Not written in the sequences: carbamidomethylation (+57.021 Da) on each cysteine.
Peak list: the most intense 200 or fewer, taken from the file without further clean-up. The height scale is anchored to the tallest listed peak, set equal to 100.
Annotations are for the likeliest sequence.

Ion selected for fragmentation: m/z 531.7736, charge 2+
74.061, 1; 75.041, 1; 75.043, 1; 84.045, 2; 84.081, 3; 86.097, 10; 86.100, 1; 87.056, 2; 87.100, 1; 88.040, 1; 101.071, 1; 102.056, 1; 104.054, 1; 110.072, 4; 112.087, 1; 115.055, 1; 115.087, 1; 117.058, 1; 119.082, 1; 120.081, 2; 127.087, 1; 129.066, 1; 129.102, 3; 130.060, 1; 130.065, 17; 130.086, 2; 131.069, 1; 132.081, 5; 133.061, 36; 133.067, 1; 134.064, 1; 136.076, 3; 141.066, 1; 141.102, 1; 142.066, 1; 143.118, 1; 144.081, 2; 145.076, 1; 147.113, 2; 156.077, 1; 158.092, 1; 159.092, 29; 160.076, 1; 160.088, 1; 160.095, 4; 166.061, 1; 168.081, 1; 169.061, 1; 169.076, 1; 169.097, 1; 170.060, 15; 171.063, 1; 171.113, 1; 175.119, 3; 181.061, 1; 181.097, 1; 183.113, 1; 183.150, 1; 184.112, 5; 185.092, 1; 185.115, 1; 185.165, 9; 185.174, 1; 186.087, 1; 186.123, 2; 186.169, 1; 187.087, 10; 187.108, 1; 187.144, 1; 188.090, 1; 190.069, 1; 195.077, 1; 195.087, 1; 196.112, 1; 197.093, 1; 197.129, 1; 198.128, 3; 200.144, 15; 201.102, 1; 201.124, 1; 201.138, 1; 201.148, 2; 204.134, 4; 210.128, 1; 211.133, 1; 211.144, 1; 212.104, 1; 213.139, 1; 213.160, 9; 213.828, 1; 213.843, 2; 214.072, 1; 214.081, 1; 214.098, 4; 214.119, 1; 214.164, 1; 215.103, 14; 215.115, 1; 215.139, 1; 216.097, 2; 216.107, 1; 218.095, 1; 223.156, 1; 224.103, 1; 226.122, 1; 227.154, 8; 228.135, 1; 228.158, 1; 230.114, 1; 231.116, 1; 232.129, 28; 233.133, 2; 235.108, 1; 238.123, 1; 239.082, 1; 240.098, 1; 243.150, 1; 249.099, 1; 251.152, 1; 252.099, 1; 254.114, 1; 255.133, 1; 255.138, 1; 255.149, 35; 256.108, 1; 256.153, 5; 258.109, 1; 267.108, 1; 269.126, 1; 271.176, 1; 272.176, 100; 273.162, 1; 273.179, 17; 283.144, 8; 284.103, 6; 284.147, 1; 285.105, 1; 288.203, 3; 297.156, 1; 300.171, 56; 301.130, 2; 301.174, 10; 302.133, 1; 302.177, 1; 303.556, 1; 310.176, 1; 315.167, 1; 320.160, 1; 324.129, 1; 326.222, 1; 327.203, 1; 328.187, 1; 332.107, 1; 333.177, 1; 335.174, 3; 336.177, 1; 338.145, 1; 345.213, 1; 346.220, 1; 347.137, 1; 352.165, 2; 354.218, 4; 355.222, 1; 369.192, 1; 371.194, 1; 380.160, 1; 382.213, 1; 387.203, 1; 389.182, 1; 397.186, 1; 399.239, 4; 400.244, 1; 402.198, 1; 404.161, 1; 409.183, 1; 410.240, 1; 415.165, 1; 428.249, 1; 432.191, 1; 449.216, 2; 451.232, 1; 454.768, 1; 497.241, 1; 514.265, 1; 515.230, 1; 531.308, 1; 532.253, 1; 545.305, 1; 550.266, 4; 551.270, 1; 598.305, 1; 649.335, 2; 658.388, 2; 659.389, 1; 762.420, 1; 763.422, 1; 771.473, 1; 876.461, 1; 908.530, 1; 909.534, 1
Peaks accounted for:
74.061	immonium T
84.081	immonium K-NH3
86.097	immonium L/I
87.056	immonium N
87.100	immonium L/I 13C
104.054	immonium M
129.102	y1-H2O
130.086	y1-NH3
147.113	y1
159.092	immonium W
160.095	immonium W 13C
186.123	y2-H2O
187.108	y2-NH3
204.134	y2
284.103	b2-NH3
285.105	b2-NH3 13C
301.130	b2
302.133	b2 13C
335.174	y3
336.177	y3 13C
397.186	b3-NH3
432.191	y4-NH3
449.216	y4
550.266	y5
551.270	y5 13C
649.335	y6
762.420	y7
763.422	y7 13C
876.461	y8
Ranked matches: {"WNLVTNMGK": "90%"}
Theoretical neutral mass: 1061.5328 Da | Precursor mass error: -0.1 ppm | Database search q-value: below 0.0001

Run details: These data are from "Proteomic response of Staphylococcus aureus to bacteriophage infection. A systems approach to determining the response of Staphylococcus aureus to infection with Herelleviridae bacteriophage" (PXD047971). Material from Staphylococcus aureus was analysed. Digestion was done with trypsin. The data come from Q Exactive HF.